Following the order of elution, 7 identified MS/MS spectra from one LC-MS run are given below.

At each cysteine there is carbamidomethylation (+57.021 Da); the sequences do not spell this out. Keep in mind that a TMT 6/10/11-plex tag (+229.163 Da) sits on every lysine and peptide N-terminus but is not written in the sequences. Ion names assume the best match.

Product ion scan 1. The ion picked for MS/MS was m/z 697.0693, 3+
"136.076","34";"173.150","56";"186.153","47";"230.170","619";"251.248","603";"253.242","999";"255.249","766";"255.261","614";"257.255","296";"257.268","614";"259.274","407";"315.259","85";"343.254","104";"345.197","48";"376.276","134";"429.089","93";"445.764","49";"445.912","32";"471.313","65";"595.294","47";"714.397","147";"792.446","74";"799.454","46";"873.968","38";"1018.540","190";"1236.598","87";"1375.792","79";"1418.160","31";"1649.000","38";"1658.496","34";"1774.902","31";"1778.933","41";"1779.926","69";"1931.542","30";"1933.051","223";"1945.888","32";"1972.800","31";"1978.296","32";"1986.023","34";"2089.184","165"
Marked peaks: 376.276 [y1 +K], 792.446 [y4 +TWE], 1018.540 [y6 +PE], 1375.792 [y7 +K], 873.968 [y10²⁺ +QQD], 343.254 [b1 +I], 471.313 [b2 +Q], 714.397 [b4 +QD], 315.259 [a1], 2089.184 [parent], 230.170 [tag ion]
Peptide candidates:
1) IQQDKPETWEK, probability 90%
Modifications: only the fixed ones
Residues the ladder does not order: Q3-D4, P6-E7, T8-E10

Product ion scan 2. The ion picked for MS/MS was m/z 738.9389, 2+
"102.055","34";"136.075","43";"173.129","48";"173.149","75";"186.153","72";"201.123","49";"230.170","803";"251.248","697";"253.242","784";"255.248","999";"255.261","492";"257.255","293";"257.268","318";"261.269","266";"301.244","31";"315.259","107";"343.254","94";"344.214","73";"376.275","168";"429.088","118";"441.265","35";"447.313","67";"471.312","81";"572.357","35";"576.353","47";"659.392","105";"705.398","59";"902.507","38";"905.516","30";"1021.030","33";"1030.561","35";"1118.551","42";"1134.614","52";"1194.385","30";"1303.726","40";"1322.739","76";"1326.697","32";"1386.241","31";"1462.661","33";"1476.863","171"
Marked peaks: 376.275 [y1 +K], 447.313 [y2 +A], 576.353 [y3 +E], 705.398 [y4 +E], 905.516 [y6 +SL], 1134.614 [y8 +QT], 343.254 [b1 +L], 471.312 [b2 +Q], 572.357 [b3 +T], 659.392 [b4 +S], 1030.561 [b7 +LEE], 315.259 [a1], 1476.863 [parent], 102.055 [imm. E], 230.170 [tag ion]
Peptide candidates:
1) LQTSLEEAK, probability 90%
Modifications: only the fixed ones
Residues the ladder does not order: none

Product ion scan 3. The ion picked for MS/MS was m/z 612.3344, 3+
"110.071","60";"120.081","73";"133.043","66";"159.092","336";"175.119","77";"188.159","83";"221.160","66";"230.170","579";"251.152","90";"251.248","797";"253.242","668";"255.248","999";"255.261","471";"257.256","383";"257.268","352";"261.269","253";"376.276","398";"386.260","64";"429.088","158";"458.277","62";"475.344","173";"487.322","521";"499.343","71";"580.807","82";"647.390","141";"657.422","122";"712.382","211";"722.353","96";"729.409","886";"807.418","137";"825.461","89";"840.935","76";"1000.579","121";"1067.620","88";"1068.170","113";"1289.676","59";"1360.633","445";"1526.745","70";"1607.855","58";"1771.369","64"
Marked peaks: 376.276 [y1 +K], 475.344 [y2 +V], 647.390 [y4 +GD], 807.418 [y5 +C], 251.152 [b2²⁺ +DR], 729.409 [b4 +LD], 1360.633 [b9], 712.382 [b4-NH3], 825.461 [b5-NH3], 133.043 [imm. C(cam)], 159.092 [imm. W], 230.170 [tag ion]
Peptide candidates:
1) DRLDLWCGDVK, probability 99%
Modifications: only the fixed ones
Residues the ladder does not order: D1-R2, L3-D4, L5-W6, G8-D9

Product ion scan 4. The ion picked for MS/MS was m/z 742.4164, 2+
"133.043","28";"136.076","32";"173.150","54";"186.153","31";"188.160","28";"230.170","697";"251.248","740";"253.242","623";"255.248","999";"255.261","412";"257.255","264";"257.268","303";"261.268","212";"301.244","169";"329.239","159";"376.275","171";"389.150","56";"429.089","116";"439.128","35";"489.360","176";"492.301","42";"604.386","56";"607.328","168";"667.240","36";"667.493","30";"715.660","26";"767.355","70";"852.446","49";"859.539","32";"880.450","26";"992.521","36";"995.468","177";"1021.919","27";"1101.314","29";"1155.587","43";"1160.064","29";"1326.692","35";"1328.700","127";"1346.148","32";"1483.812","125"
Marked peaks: 376.275 [y1 +K], 489.360 [y2 +I], 604.386 [y3 +D], 992.521 [y6 +DCL], 1155.587 [y7 +Y], 329.239 [b1 +V], 492.301 [b2 +Y], 607.328 [b3 +D], 767.355 [b4 +C], 880.450 [b5 +L], 995.468 [b6 +D], 301.244 [a1], 852.446 [a5], 1483.812 [parent], 389.150 [internal DCL], 439.128 [internal YDC], 133.043 [imm. C(cam)], 136.076 [imm. Y], 230.170 [tag ion]
Peptide candidates:
1) VYDCLDIK, probability 99%
Modifications: only the fixed ones
Residues the ladder does not order: none

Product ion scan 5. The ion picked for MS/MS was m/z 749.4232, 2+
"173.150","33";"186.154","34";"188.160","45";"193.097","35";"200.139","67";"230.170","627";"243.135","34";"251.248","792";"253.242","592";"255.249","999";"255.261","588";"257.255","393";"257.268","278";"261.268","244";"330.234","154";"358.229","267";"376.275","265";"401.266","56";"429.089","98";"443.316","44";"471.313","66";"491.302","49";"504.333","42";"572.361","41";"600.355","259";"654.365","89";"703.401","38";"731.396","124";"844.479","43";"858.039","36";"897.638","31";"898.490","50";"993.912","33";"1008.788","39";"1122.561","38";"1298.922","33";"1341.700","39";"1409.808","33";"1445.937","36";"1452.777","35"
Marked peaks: 376.275 [y1 +K], 491.302 [y2 +D], 654.365 [y3 +Y], 898.490 [y5 +ML], 358.229 [b1 +Q], 471.313 [b2 +L], 600.355 [b3 +E], 731.396 [b4 +M], 844.479 [b5 +L], 1122.561 [b7 +YD], 330.234 [a1], 443.316 [a2], 572.361 [a3], 703.401 [a4], 230.170 [tag ion]
Peptide candidates:
1) QLEMLYDK, probability 99%
Modifications: only the fixed ones
Residues the ladder does not order: none

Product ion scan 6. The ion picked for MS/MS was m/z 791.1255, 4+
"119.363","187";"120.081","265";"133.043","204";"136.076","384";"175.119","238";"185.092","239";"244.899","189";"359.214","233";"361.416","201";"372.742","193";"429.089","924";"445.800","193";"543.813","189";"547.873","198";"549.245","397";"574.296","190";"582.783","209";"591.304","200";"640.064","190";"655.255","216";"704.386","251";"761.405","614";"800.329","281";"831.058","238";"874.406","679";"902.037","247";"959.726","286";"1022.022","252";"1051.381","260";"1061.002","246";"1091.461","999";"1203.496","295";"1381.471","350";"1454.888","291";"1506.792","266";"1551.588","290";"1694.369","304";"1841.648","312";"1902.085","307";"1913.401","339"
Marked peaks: 175.119 [y1 +R], 549.245 [y4 +NME], 874.406 [y7 +PLD], 1091.461 [y9 +GC], 359.214 [b1 +E], 591.304 [b3 +MT], 704.386 [b4 +I], 761.405 [b5 +G], 120.081 [imm. F], 133.043 [imm. C(cam)], 136.076 [imm. Y]
Peptide candidates:
1) EMTIGYGTTENSPVTFLGCPLDNMER, probability 90%
Modifications: only the fixed ones
Residues the ladder does not order: M2-T3, Y6-L17, G18-C19, P20-D22, N23-E25

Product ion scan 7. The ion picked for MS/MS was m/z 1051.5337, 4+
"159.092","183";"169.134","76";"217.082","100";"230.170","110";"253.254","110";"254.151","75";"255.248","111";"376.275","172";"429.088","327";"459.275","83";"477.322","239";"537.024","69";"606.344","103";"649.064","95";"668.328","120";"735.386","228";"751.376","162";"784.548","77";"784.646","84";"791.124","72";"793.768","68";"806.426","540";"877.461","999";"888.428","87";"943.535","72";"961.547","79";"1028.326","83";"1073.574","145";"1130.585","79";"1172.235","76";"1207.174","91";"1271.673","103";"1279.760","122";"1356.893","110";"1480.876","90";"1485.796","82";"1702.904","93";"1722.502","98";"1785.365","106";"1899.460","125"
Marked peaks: 376.275 [y1 +K], 477.322 [y2 +T], 961.547 [y6], 459.275 [b3 +GTA], 606.344 [b4 +F], 735.386 [b5 +E], 806.426 [b6 +A], 877.461 [b7 +A], 1073.574 [b9 +PV], 943.535 [y6-H2O], 217.082 [internal SE], 254.151 [internal PVG], 159.092 [imm. W], 230.170 [tag ion]
Peptide candidates:
1) GTAFEAAPVGEGNAASEEVASTPPTGVSEWLEQNLTK, probability 90%
Modifications: only the fixed ones
Residues the ladder does not order: G1-A3, P8-V9, G10-L31, E32-L35

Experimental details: The sample material stems from Cyprinodon variegatus. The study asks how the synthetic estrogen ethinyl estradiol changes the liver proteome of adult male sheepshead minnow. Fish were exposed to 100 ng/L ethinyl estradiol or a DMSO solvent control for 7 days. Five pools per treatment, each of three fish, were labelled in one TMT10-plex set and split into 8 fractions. Experimental condition: run type: fraction series; material: liver; sex: male; TMT mix: 5 ethinyl estradiol 100 ng/L pools and 5 solvent control (DMSO) pools; time: 7 days exposure. The proteins underwent trypsin digestion. Spectra were acquired on LTQ Orbitrap Elite.